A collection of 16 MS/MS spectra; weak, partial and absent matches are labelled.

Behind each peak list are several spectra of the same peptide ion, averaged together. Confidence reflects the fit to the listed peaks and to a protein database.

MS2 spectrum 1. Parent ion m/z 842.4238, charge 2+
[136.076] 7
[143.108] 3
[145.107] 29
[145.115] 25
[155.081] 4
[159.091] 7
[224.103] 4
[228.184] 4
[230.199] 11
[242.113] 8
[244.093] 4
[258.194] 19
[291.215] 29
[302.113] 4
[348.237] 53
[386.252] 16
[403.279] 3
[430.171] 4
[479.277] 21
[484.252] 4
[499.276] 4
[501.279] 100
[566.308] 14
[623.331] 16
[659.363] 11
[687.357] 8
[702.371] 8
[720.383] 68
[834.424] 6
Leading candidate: (itraq4)-LQDWYNPGSMGK(itraq4)
Estimated probability: 99%
What each peak is: [(136.076, "imm(Y)"), (145.107, "tag ion"), (155.081, "internal-PG"), (159.091, "imm(W)"), (224.103, "internal-PGS-H2O"), (230.199, "a1+"), (242.113, "internal-PGS"), (244.093, "internal-QD"), (258.194, "b1+"), (291.215, "y1+"), (302.113, "internal-DW"), (348.237, "y2+"), (386.252, "b2+"), (430.171, "internal-QDW"), (479.277, "y3+"), (484.252, "b3-NH3+"), (501.279, "b3+"), (566.308, "y4+"), (623.331, "y5+"), (659.363, "a4+"), (687.357, "b4+"), (702.371, "y6-H2O+"), (720.383, "y6+"), (834.424, "y7+")]

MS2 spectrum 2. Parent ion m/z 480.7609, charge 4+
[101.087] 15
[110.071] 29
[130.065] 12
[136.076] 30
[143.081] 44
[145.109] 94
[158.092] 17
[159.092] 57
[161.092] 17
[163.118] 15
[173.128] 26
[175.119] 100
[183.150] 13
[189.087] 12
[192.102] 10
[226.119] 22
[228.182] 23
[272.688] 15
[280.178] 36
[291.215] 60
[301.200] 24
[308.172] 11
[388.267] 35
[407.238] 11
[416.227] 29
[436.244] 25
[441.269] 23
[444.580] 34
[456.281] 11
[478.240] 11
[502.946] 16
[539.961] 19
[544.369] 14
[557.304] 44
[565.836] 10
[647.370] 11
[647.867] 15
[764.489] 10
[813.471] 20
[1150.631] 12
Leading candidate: (itraq4)-STPQSIWYGPDRPK(itraq4)
Estimated probability: 90%
What each peak is: [(136.076, "imm(Y)"), (145.109, "tag ion"), (159.092, "imm(W)"), (272.688, "y3++"), (291.215, "y1+"), (388.267, "y2+"), (407.238, "y6++"), (544.369, "y3+"), (813.471, "y6+")]

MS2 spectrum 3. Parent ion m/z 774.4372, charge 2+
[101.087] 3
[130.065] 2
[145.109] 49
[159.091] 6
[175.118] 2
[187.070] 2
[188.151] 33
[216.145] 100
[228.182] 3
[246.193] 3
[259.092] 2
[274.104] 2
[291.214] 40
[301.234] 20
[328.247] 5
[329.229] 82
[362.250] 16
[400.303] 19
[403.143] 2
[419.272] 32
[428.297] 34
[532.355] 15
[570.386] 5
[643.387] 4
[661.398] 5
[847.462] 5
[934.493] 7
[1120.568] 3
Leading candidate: (itraq4)-AIVWSGEELGAK(itraq4)
Estimated probability: 99%
What each peak is: [(145.109, "tag ion"), (159.091, "imm(W)"), (187.070, "internal-GE"), (188.151, "a1+"), (216.145, "b1+"), (259.092, "internal-EE"), (274.104, "internal-SGE"), (291.214, "y1+"), (301.234, "a2+"), (329.229, "b2+"), (362.250, "y2+"), (400.303, "a3+"), (403.143, "internal-SGEE"), (419.272, "y3+"), (428.297, "b3+"), (532.355, "y4+"), (643.387, "y5-H2O+"), (661.398, "y5+"), (847.462, "y7+"), (934.493, "y8+"), (1120.568, "y9+")]

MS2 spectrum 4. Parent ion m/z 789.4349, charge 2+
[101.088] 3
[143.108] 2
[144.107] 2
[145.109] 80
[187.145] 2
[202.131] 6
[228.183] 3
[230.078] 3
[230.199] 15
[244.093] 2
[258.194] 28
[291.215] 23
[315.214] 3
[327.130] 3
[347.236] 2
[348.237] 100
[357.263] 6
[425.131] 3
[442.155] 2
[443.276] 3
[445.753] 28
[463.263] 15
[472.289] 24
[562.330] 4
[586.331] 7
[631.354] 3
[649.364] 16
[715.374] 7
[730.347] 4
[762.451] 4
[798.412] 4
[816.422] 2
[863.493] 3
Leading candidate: (itraq4)-IVDNETISVDGK(itraq4)
Estimated probability: 99%
What each peak is: [(145.109, "tag ion"), (230.078, "internal-DN"), (230.199, "a1+"), (244.093, "internal-NE"), (258.194, "b1+"), (291.215, "y1+"), (348.237, "y2+"), (357.263, "b2+"), (463.263, "y3+"), (472.289, "b3+"), (562.330, "y4+"), (586.331, "b4+"), (631.354, "y5-H2O+"), (649.364, "y5+"), (715.374, "b5+"), (762.451, "y6+"), (798.412, "b6-H2O+"), (816.422, "b6+"), (863.493, "y7+")]

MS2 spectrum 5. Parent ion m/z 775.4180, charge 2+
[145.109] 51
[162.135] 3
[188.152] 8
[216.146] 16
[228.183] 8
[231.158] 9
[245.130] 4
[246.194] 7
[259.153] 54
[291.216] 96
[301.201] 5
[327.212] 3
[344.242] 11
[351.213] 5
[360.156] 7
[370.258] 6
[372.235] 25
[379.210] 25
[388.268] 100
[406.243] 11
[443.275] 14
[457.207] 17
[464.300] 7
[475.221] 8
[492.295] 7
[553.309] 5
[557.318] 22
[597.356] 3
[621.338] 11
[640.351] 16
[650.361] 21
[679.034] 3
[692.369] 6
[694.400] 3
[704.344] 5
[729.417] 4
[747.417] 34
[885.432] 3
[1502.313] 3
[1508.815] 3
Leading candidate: (itraq4)-NIANM(ox)VPPFDK(itraq4)
Estimated probability: 99%
What each peak is: [(145.109, "tag ion"), (231.158, "a1+"), (245.130, "internal-PF"), (259.153, "b1+"), (291.216, "y1+"), (344.242, "a2+"), (360.156, "internal-PFD"), (372.235, "b2+"), (406.243, "y2+"), (443.275, "b3+"), (457.207, "internal-PPFD"), (553.309, "y3+"), (557.318, "b4+"), (640.351, "b5-CH4SO+"), (650.361, "y4+"), (747.417, "y5+")]

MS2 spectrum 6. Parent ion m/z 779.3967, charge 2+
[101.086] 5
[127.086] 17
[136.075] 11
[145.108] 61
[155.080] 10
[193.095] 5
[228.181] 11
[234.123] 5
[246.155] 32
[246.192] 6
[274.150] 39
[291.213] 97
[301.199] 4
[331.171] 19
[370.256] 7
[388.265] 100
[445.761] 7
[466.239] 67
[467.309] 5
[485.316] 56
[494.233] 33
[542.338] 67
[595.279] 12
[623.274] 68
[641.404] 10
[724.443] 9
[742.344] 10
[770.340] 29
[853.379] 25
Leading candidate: (itraq4)-EGYEFM(ox)VGPPK(itraq4)
Estimated probability: 99%
What each peak is: [(127.086, "internal-GP-CO"), (136.075, "imm(Y)"), (145.108, "tag ion"), (155.080, "internal-GP"), (246.155, "a1+"), (274.150, "b1+"), (291.213, "y1+"), (331.171, "b2+"), (370.256, "y2-H2O+"), (388.265, "y2+"), (466.239, "a3+"), (467.309, "y3-H2O+"), (485.316, "y3+"), (494.233, "b3+"), (542.338, "y4+"), (595.279, "a4+"), (623.274, "b4+"), (641.404, "y5+"), (724.443, "y6-CH4SO+"), (742.344, "a5+"), (770.340, "b5+"), (853.379, "b6-CH4SO+")]

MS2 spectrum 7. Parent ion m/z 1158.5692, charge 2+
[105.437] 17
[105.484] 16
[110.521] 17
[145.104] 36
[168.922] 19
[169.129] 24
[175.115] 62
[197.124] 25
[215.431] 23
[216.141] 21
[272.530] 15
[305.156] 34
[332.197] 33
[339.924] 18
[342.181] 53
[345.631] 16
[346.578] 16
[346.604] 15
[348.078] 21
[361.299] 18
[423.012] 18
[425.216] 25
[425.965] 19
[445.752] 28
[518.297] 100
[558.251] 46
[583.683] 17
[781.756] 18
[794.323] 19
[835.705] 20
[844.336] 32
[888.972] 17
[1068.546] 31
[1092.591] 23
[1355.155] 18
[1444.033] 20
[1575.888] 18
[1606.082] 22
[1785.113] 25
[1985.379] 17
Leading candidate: (itraq4)-AGSM(ox)DNGDGIAVGWLGHPVFR
Estimated probability: 60%
Competing matches: something unlisted - 40%
What each peak is: [(175.115, "y1+"), (216.141, "b1+"), (305.156, "y2-NH3+"), (332.197, "a3+"), (342.181, "b3-H2O+"), (518.297, "y4+"), (1068.546, "y9+")]

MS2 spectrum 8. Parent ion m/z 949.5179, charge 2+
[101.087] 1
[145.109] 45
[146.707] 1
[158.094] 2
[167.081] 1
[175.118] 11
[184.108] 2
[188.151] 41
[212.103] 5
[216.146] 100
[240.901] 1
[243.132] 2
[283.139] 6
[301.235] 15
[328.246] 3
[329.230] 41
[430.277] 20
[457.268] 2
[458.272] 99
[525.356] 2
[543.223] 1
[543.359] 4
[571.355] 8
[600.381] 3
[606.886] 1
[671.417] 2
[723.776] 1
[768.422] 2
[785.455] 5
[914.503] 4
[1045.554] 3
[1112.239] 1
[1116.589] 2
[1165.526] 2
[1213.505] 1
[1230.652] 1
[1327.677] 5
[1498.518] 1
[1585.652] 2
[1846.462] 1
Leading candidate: (itraq4)-AIELPNAMENAGAALIR
Estimated probability: 99%
What each peak is: [(145.109, "tag ion"), (158.094, "y1-NH3+"), (175.118, "y1+"), (184.108, "internal-PN-CO"), (188.151, "a1+"), (212.103, "internal-PN"), (216.146, "b1+"), (243.132, "internal-IE"), (283.139, "internal-PNA"), (301.235, "a2+"), (329.230, "b2+"), (430.277, "a3+"), (458.272, "b3+"), (543.223, "internal-PNAME"), (543.359, "y5+"), (571.355, "b4+"), (600.381, "y6+"), (671.417, "y7+"), (785.455, "y8+"), (914.503, "y9+"), (1116.589, "y11+"), (1327.677, "y13+")]

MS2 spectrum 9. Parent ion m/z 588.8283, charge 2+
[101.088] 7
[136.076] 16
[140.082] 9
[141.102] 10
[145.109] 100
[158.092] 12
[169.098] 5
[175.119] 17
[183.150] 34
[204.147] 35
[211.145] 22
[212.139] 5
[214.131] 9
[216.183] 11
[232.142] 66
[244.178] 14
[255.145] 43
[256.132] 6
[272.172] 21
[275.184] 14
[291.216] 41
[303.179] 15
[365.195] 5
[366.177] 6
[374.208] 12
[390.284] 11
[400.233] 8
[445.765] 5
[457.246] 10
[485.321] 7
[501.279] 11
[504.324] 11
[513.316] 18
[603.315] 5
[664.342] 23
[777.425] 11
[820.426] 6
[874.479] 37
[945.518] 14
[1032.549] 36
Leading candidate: (itraq4)-SAPIYTQPR
Estimated probability: 99%
What each peak is: [(136.076, "imm(Y)"), (141.102, "internal-AP-CO"), (145.109, "tag ion"), (158.092, "y1-NH3+"), (169.098, "internal-AP"), (175.119, "y1+"), (183.150, "internal-PI-CO"), (204.147, "a1+"), (211.145, "internal-PI"), (232.142, "b1+"), (255.145, "y2-NH3+"), (272.172, "y2+"), (275.184, "a2+"), (303.179, "b2+"), (374.208, "internal-PIY"), (400.233, "b3+"), (485.321, "a4+"), (501.279, "y4+"), (513.316, "b4+"), (603.315, "internal-PIYTQ"), (664.342, "y5+"), (777.425, "b6+"), (874.479, "y7+"), (945.518, "y8+")]

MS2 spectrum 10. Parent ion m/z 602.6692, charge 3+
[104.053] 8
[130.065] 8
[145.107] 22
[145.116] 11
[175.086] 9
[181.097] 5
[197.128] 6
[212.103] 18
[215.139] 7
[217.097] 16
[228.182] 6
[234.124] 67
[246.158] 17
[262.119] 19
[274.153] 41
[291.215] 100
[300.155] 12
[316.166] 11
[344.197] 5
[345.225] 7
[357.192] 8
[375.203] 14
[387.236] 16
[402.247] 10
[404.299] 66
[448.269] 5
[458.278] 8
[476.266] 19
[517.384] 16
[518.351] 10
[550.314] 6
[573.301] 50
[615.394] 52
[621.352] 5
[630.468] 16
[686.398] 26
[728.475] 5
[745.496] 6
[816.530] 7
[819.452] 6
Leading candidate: (itraq4)-ISMPIMVAPTAMQK(itraq4)
Estimated probability: 99%
What each peak is: [(104.053, "imm(M)"), (145.107, "tag ion"), (291.215, "y1+"), (344.197, "internal-IMV"), (345.225, "b2+"), (402.247, "y2-NH3+"), (448.269, "a3+"), (476.266, "b3+"), (550.314, "y3+"), (621.352, "y4+"), (686.398, "b5+"), (819.452, "y6+")]

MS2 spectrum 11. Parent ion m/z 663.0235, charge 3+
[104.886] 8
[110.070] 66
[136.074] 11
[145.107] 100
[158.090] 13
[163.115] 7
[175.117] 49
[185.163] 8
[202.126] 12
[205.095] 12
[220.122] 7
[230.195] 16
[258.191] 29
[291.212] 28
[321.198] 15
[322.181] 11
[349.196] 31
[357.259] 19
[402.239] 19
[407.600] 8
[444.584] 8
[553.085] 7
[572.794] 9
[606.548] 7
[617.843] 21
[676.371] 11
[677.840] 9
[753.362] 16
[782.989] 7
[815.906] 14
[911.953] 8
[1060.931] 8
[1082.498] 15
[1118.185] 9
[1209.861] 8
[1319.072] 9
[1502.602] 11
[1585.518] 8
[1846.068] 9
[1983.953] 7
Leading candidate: (itraq4)-LVFEK(itraq4)AEEMAQTFR
Estimated probability: 99%
What each peak is: [(145.107, "tag ion"), (158.090, "y1-NH3+"), (175.117, "y1+"), (230.195, "a1+"), (258.191, "b1+"), (322.181, "y2+"), (357.259, "b2+"), (617.843, "b8++"), (677.840, "y10++"), (753.362, "y6+"), (815.906, "y12++"), (1082.498, "y9+")]

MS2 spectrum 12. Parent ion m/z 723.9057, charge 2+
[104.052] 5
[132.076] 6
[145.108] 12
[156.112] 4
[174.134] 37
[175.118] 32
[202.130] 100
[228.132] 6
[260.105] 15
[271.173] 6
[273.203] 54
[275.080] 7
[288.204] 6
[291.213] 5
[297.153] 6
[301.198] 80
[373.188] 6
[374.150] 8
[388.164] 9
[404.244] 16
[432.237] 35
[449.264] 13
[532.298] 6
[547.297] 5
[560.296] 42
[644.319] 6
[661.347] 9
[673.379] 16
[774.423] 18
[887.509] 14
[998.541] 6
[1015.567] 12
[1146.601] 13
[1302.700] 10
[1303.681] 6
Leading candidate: (itraq4)-GVMQILNC(cam)VIR
Estimated probability: 99%
What each peak is: [(104.052, "imm(M)"), (145.108, "tag ion"), (174.134, "a1+"), (175.118, "y1+"), (202.130, "b1+"), (228.132, "internal-LN"), (260.105, "internal-MQ"), (271.173, "y2-NH3+"), (273.203, "a2+"), (275.080, "internal-NC(cam)"), (288.204, "y2+"), (301.198, "b2+"), (373.188, "internal-MQI"), (374.150, "internal-NC(cam)V"), (388.164, "internal-LNC(cam)"), (404.244, "a3+"), (432.237, "b3+"), (532.298, "a4+"), (547.297, "y4+"), (560.296, "b4+"), (644.319, "y5-NH3+"), (661.347, "y5+"), (673.379, "b5+"), (774.423, "y6+"), (887.509, "y7+"), (998.541, "y8-NH3+"), (1015.567, "y8+"), (1146.601, "y9+")]

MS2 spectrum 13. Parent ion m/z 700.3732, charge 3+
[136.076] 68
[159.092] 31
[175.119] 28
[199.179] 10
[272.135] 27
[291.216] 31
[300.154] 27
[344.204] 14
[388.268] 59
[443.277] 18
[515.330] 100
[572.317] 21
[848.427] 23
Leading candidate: (itraq4)-AQVEEFYVITWNSPK(itraq4)
Estimated probability: 90%
What each peak is: [(136.076, "imm(Y)"), (159.092, "imm(W)"), (291.216, "y1+"), (344.204, "b2+"), (388.268, "y2+"), (443.277, "b3+"), (572.317, "b4+"), (848.427, "b6+")]

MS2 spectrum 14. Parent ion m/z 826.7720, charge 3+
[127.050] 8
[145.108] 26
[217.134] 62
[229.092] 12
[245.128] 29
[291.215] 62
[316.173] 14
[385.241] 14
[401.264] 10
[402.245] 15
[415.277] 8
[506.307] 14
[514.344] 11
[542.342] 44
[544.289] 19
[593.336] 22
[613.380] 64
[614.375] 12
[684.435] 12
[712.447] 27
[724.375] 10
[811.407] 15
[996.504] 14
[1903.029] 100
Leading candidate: (itraq4)-IGQVAVGGAGGNPFLGQSMSSQK(itraq4)
Estimated probability: 90%
What each peak is: [(145.108, "tag ion"), (217.134, "internal-PF-CO"), (229.092, "internal-GGN"), (245.128, "internal-PF"), (291.215, "y1+"), (401.264, "y2-H2O+"), (402.245, "y2-NH3+"), (415.277, "a3+"), (506.307, "y3+"), (514.344, "a4+"), (542.342, "b4+"), (593.336, "y4+"), (613.380, "b5+"), (614.375, "b5+ isotope"), (712.447, "b6+"), (724.375, "y5+"), (811.407, "y6+"), (996.504, "y8+")]

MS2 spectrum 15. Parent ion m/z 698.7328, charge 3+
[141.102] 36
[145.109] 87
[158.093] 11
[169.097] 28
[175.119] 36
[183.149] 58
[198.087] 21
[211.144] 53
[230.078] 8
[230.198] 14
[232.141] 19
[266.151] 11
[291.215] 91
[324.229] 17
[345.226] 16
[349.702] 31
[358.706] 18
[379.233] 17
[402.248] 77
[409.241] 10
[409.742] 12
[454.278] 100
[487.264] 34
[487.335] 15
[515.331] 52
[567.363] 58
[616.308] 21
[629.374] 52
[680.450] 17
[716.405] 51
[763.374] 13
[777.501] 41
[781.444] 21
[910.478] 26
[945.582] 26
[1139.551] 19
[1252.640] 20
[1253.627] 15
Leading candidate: (itraq4)-SIGINSFGASAPAPLLYK(itraq4)
Estimated probability: 99%
What each peak is: [(141.102, "internal-AP-CO"), (145.109, "tag ion"), (169.097, "internal-AP"), (183.149, "internal-PL-CO"), (211.144, "internal-PL"), (232.141, "b1+"), (266.151, "internal-PAP"), (291.215, "y1+"), (324.229, "internal-PLL"), (345.226, "b2+"), (379.233, "internal-PAPL"), (402.248, "b3+"), (454.278, "y2+"), (487.335, "a4+"), (515.331, "b4+"), (567.363, "y3+"), (629.374, "b5+"), (680.450, "y4+"), (716.405, "b6+"), (777.501, "y5+"), (945.582, "y7+")]

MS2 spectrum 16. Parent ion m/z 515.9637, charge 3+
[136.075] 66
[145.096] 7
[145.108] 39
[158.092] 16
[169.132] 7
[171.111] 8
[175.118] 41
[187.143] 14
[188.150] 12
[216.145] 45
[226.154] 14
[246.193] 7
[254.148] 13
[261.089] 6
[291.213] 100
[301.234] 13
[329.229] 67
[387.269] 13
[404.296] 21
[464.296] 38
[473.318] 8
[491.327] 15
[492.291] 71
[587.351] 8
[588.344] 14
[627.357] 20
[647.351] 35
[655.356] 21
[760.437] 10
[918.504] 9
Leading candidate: (itraq4)-AIYYLATDSLK(itraq4)
Estimated probability: 99%
What each peak is: [(136.075, "imm(Y)"), (145.108, "tag ion"), (188.150, "a1+"), (216.145, "b1+"), (291.213, "y1+"), (301.234, "a2+"), (329.229, "b2+"), (387.269, "y2-NH3+"), (404.296, "y2+"), (464.296, "a3+"), (473.318, "y3-H2O+"), (491.327, "y3+"), (492.291, "b3+"), (588.344, "y4-H2O+"), (627.357, "a4+"), (655.356, "b4+")]

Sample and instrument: The sample was sourced from Arabidopsis thaliana. MS2 fragmentation method: HCD.